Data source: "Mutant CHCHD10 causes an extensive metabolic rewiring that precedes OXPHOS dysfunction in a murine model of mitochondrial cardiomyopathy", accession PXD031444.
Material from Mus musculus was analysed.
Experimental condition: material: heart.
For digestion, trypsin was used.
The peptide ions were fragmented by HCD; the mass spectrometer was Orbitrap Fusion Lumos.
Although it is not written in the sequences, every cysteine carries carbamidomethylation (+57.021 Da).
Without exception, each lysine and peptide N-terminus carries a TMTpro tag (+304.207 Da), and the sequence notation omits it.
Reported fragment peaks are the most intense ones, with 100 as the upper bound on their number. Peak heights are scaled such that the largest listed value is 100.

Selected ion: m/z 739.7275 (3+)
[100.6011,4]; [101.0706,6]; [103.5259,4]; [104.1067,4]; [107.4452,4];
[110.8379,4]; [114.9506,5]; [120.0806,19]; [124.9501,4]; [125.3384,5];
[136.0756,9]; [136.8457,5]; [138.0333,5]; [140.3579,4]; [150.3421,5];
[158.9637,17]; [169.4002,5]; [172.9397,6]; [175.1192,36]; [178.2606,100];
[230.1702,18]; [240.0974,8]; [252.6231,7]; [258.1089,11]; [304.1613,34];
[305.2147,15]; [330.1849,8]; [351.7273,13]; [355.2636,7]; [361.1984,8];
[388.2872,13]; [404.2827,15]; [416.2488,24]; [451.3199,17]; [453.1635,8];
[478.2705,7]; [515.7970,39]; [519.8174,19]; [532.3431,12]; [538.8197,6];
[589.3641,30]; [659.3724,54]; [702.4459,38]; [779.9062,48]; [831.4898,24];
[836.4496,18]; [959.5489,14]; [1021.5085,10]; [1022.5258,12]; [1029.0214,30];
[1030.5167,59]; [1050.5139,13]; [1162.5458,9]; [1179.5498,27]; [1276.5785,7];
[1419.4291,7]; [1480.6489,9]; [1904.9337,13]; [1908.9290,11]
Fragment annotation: y5 at 659.37 | b7(2+) at 779.91 | y1 at 175.12 | y2 at 304.16 | y9 at 1179.55 | F immonium at 120.08 | b3(2+) at 519.82 | b8(2+) at 836.45 | tag ion at 305.21 | y8 at 1050.51 | y9-17 at 1162.55 | y11 at 1480.65 | y5(2+) at 330.18 | y10-18 at 1276.58
Proposed peptides:
- KWDEFEDLLEER, very high
PTMs: only the fixed ones | Calculated monoisotopic mass: 2216.1610 Da | Precursor error: -0.2 ppm | Intensity explained: 32% | Backbone bonds with an ion: 7 of 11 | Species: Mus musculus | Neutral mass: 2216.161 Da